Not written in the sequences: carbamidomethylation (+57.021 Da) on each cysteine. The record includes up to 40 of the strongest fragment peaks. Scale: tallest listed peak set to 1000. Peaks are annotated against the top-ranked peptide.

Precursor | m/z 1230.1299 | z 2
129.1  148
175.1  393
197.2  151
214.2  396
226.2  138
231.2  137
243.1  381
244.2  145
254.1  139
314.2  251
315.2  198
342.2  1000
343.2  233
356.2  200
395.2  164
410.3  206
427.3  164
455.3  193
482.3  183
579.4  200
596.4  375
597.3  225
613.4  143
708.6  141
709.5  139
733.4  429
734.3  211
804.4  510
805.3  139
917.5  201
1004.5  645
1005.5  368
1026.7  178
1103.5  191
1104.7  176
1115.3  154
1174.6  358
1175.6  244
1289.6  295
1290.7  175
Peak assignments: 175.1 -> y1 +R, 395.2 -> y3 +GY, 482.3 -> y4 +S, 596.4 -> y5 +N, 733.4 -> y6 +H, 804.4 -> y7 +A, 917.5 -> y8 +L, 1004.5 -> y9 +S, 1103.5 -> y10 +V, 1174.6 -> y11 +A, 1289.6 -> y12 +D, 214.2 -> b2 +VN, 342.2 -> b3 +Q, 455.3 -> b4 +I, 613.4 -> b6 +GT, 197.2 -> b2-NH3, 708.6 -> b7-H2O, 314.2 -> a3, 427.3 -> a4, 734.3 -> y6 isotope, 805.3 -> y7 isotope, 1005.5 -> y9 isotope, 1175.6 -> y11 isotope, 1290.7 -> y12 isotope
Ranking:
- VNQIGTLTETLDAVSLAHNSGYR (very strong, 99%)
Mass error: +0.0 ppm
Bond coverage: 15 of 22
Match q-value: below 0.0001
Protein's organism: Mycolicibacterium smegmatis

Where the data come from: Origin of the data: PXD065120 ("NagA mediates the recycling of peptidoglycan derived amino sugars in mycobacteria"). Organism: Mycolicibacterium smegmatis. Sample details: material: whole cells; medium: Middlebrook 7H9; time: mid-exponential phase (OD600 0.8); genotype: wild type. Proteolysis was carried out with trypsin. Spectra from Orbitrap Fusion. Fragments were measured at unit resolution, so match them within 0.5 m/z.